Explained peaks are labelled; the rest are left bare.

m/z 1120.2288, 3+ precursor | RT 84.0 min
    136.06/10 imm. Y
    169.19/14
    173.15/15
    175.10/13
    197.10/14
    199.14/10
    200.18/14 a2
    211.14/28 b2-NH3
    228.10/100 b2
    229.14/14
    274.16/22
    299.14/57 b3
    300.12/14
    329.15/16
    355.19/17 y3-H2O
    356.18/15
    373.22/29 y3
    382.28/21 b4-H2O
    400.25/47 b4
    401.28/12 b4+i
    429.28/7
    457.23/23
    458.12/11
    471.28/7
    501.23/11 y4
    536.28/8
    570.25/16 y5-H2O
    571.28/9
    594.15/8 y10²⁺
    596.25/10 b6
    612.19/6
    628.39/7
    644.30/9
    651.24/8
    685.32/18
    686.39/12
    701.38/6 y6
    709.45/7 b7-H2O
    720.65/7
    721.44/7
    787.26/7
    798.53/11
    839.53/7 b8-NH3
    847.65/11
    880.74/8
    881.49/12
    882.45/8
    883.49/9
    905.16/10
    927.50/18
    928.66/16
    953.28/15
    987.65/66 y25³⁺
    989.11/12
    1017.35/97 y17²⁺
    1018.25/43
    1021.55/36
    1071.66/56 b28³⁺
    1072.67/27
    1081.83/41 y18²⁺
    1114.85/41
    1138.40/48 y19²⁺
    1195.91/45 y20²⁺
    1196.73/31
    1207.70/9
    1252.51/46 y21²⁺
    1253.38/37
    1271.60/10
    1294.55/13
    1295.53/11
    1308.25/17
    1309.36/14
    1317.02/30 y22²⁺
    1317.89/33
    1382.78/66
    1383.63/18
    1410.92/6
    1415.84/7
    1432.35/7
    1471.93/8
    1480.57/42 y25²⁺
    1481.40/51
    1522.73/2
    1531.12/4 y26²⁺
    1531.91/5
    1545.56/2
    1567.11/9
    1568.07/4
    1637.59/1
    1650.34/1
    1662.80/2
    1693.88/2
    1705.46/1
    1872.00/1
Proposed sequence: VQATPVMELDLEPQDYDLDISRELSKPEK
How sure: 99%
PTMs: none | Monoisotopic mass: 3357.6650 Da | Mass error: -0.1 ppm | Intensity explained: 48% | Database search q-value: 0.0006 | Measured neutral mass: 3357.665 Da | Order not shown by the fragments: V1-Q2, P5-V6, P13-D19, I20-E23, L24-S25, P27-E28

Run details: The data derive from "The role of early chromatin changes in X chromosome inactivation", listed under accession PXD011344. organism=Mus musculus. The study examines the order of chromatin and transcription changes during X chromosome loss of activity, induced by doxycycline-driven Xist expression in female mouse embryonic stem cells. To find HDAC3 interaction partners, anti-FLAG immunoprecipitations from endogenously 3xFLAG-tagged HDAC3 cells were compared with untagged parental cells by label-free mass spectrometry, in five replicates each. Sample conditions: strain: TX1072 female embryonic stem cell line or derived clone; material: embryonic stem cell nuclear extract; extract: anti-FLAG immunoprecipitation, on-bead digest. Cleaved with trypsin. Which instrument and fragmentation? Orbitrap Fusion and HCD. MS2 resolution: low (0.5 m/z tolerance).